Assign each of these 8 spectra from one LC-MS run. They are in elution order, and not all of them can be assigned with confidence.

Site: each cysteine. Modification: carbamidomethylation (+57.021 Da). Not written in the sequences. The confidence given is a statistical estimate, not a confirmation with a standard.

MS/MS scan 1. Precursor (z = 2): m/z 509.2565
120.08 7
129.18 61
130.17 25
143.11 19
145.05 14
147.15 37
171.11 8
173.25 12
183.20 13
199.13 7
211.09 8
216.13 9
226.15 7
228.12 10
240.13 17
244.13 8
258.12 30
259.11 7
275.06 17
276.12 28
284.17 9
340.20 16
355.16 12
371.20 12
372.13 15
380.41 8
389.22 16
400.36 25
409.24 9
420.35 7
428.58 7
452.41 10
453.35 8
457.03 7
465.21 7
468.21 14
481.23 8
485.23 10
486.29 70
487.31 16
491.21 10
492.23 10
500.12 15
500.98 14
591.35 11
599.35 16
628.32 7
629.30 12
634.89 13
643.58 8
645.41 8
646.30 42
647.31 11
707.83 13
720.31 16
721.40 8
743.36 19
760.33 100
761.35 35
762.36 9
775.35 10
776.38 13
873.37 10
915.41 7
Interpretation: SGINCPIQ[Deamidated]K (confidence 0.99)
Fragment ions: 147.15 [y_1] | 276.12 [y_2] | 389.22 [y_3] | 486.29 [y_4] | 244.13 [y_4 2+] | 646.30 [y_5] | 760.33 [y_6] | 873.37 [y_7] | 145.05 [b_2] | 258.12 [b_3] | 372.13 [b_4] | 129.18 [y_1-H2O] | 371.20 [y_3-H2O] | 628.32 [y_5-H2O] | 743.36 [y_6-NH3] | 240.13 [b_3-H2O] | 355.16 [b_4-NH3] | 629.30 [b_6 or y_5-NH3] | 500.12 [parent-H2O 2+] | 487.31 [y_4 iso1] | 647.31 [y_5 iso1] | 761.35 [y_6 iso1]

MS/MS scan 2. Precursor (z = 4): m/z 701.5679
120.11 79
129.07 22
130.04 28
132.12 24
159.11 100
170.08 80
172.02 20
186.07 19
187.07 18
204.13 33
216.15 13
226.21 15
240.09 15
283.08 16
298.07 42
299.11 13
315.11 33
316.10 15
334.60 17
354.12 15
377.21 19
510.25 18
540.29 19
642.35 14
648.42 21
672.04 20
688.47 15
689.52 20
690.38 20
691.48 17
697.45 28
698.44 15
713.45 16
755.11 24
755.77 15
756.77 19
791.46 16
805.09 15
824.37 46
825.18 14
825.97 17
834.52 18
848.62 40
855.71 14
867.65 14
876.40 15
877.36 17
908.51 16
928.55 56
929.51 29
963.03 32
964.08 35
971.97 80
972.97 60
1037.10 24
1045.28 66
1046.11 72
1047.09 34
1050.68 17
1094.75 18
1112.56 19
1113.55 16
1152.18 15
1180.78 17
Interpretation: WQQGNVFSCSVMHEALHNHYTQ[Deamidated]K picked at isotope +1 (confidence 0.85)
Fragment ions: 377.21 [y_3] | 540.29 [y_4] | 791.46 [y_6] | 1112.56 [y_9] | 755.77 [y_12 2+] | 805.09 [y_13 2+] | 848.62 [y_14 2+] | 971.97 [y_16 2+] | 648.42 [y_16 3+] | 1045.28 [y_17 2+] | 1152.18 [y_19 2+] | 1180.78 [y_20 2+] | 315.11 [b_2] | 129.07 [y_1-H2O] | 130.04 [y_1-NH3] | 298.07 [b_2-NH3] | 928.55 [y_7 or y_15 2+] | 120.11 [immonium F] | 159.11 [immonium W] | 1113.55 [y_9 iso1]

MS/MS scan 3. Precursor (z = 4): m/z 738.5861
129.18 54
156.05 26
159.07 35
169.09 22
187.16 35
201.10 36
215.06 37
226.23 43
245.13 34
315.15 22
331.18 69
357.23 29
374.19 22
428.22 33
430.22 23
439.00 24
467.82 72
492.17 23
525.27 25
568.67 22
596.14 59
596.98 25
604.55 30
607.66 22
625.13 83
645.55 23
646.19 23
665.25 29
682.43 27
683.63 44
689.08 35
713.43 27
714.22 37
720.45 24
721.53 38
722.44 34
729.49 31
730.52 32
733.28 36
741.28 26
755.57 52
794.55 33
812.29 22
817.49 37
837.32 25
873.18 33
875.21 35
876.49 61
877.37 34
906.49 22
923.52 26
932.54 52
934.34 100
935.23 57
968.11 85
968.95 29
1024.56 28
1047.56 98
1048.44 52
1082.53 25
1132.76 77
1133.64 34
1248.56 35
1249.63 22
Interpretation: no peptide assigned

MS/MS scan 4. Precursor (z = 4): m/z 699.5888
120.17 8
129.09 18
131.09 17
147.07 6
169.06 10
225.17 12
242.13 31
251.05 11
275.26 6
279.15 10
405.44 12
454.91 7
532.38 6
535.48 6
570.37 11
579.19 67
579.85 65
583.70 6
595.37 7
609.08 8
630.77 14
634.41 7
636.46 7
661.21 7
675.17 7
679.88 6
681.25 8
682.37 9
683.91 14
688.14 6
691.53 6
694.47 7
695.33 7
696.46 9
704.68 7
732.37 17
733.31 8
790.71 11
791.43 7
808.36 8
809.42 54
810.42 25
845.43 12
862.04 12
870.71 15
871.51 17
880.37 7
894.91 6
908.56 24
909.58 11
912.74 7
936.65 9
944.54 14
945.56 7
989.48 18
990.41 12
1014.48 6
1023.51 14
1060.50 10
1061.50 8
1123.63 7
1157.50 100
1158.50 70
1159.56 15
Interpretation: LVRPEVDVM[Oxidation]CTAFHDN[Deamidated]EETFLKK (confidence 0.35); alternatively LVRPEVDVM[Oxidation]CTAFHDNEETFLKK picked at isotope +1 (confidence 0.10)
Fragment ions, taking the likeliest candidate: 147.07 [y_1] | 275.26 [y_2] | 535.48 [y_4] | 636.46 [y_5] | 790.71 [y_13 2+] | 870.71 [y_14 2+] | 944.54 [y_15 2+] | 894.91 [y_22 3+] | 595.37 [b_5] | 809.42 [b_7] | 405.44 [b_7 2+] | 908.56 [b_8] | 454.91 [b_8 2+] | 129.09 [y_1-H2O] | 862.04 [y_21 3+ or y_14-H2O 2+] | 120.17 [immonium F] | 810.42 [b_7 iso1] | 909.58 [b_8 iso1]

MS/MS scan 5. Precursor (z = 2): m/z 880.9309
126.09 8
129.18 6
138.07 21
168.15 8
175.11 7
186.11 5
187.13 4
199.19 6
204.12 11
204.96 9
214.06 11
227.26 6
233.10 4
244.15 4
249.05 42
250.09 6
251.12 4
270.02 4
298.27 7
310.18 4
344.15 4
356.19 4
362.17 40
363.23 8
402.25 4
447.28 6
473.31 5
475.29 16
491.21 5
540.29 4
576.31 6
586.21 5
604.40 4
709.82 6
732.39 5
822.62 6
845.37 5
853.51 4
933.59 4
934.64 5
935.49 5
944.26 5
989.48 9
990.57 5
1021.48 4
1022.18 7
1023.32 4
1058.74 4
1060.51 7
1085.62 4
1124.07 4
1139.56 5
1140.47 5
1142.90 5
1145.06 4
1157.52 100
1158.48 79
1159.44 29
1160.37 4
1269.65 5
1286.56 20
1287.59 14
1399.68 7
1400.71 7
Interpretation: TM[Oxidation]LLQ[Deamidated]PAGSLGSYSYR (confidence 0.40)
Fragment ions: 175.11 [y_1] | 732.39 [y_6] | 845.37 [y_7] | 989.48 [y_9] | 1060.51 [y_10] | 1157.52 [y_11] | 1286.56 [y_12] | 1399.68 [y_13] | 249.05 [b_2] | 362.17 [b_3] | 475.29 [b_4] | 604.40 [b_5] | 1139.56 [y_11-H2O] | 1140.47 [y_11-NH3] | 1269.65 [y_12-NH3] | 344.15 [b_3-H2O] | 586.21 [b_5-H2O] | 447.28 [a_4] | 576.31 [a_5] | 363.23 [b_3 iso1] | 990.57 [y_9 iso1] | 1158.48 [y_11 iso1] | 1287.59 [y_12 iso1] | 1400.71 [y_13 iso1]

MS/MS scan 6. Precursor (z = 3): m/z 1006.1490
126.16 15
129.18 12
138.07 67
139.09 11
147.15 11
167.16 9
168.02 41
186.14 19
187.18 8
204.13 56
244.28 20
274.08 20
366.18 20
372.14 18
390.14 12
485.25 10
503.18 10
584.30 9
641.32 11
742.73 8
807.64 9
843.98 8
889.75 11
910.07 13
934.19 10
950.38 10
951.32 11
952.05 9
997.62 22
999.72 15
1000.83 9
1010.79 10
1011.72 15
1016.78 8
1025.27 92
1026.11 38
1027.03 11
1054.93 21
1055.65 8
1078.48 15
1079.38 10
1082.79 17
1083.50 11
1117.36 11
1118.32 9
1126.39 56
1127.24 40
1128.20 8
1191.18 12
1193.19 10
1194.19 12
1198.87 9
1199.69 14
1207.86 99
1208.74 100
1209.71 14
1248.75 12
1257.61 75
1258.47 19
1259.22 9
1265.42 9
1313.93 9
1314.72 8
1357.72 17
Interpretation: SSQSLVYSDGNTYLNWFQQ[Deamidated]RPGQSPR (confidence 0.35); alternatively SSQSLVYSDGNTYLNWFQ[Deamidated]QRPGQSPR (confidence 0.35); alternatively SSQSLVYSDGNTYLN[Deamidated]WFQQRPGQSPR (confidence 0.10); alternatively SSQSLVYSDGN[Deamidated]TYLNWFQQRPGQSPR (confidence 0.05)
Fragment ions, taking the likeliest candidate: 244.28 [y_4 2+] | 641.32 [y_6] | 889.75 [y_14 2+] | 1025.27 [y_17 2+] | 1083.50 [y_18 2+] | 1126.39 [y_19 2+] | 1207.86 [y_20 2+] | 1257.61 [y_21 2+] | 1357.72 [y_23 2+] | 390.14 [b_4] | 503.18 [b_5] | 1248.75 [y_21-H2O 2+] | 372.14 [b_4-H2O] | 485.25 [b_5-H2O] | 584.30 [b_6-H2O] | 950.38 [b_9-NH3] | 147.15 [a_2]

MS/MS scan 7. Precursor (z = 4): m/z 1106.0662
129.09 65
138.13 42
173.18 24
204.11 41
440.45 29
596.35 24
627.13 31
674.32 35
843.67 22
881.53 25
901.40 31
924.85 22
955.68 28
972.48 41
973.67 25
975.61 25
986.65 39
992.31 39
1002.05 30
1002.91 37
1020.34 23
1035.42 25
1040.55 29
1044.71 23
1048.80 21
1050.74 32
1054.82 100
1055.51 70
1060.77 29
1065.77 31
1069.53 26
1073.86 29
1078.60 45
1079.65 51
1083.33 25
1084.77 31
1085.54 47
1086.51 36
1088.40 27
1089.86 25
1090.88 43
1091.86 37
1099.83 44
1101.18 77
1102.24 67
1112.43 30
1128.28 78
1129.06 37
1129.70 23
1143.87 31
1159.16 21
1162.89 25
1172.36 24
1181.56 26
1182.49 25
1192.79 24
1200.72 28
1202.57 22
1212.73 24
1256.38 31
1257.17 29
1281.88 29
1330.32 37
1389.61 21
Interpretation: GFPIKEDFLEQSEQ[Deamidated]LFGAKPVSLTGKQEDDLANINQWVK picked at isotope +1 (confidence 0.45); alternatively GFPIKEDFLEQSEQLFGAKPVSLTGKQ[Deamidated]EDDLANINQWVK picked at isotope +1 (confidence 0.45)
Fragment ions, taking the likeliest candidate: 674.32 [y_5] | 901.40 [y_7] | 972.48 [y_8] | 1085.54 [y_9] | 1200.72 [y_10] | 986.65 [y_17 2+] | 1079.65 [y_19 2+] | 1128.28 [y_20 2+] | 1256.38 [y_23 2+] | 924.85 [y_25 3+] | 955.68 [b_16 2+] | 1083.33 [b_19 2+] | 1181.56 [b_21 2+] | 1281.88 [b_23 2+] | 129.09 [y_1-H2O] | 1101.18 [parent-H2O 4+] | 973.67 [y_8 iso1] | 1086.51 [y_9 iso1]

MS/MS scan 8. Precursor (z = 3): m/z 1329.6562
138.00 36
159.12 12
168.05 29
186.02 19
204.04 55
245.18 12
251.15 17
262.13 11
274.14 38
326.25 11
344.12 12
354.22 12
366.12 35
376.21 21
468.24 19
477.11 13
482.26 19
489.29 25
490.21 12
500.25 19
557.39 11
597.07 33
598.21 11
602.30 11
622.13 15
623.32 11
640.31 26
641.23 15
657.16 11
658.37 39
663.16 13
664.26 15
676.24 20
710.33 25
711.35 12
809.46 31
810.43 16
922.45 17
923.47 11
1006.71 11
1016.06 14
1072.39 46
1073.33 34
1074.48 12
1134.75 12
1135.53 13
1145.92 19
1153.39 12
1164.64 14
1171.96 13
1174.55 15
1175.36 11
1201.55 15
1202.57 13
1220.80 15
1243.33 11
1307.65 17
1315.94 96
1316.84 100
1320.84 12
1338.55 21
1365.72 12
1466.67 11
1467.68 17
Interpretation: SSGTGQGTPFSYSVPGQANEIVLLEAGHEPMELLINDK picked at isotope +1 (confidence 0.85)
Fragment ions: 262.13 [y_2] | 376.21 [y_3] | 489.29 [y_4] | 602.30 [y_5] | 1072.39 [y_9] | 1201.55 [y_10] | 1466.67 [y_13] | 1174.55 [y_21 2+] | 1315.94 [y_24 2+] | 676.24 [b_8] | 500.25 [b_6-H2O] | 658.37 [b_8-H2O] | 1153.39 [b_12-NH3] | 204.04 [a_3] | 245.18 [y_4 2+ or y_2-NH3] | 1338.55 [y_11 or b_14-H2O] | 1073.33 [y_9 iso1] | 1202.57 [y_10 iso1]

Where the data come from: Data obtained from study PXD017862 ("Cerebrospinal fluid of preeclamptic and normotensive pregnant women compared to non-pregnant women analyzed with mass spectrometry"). Taxonomy: Homo sapiens. The sample was digested using trypsin. Mass spectrometer Orbitrap Fusion Lumos, fragmentation HCD. Expect fragment mass errors of up to 0.5 m/z.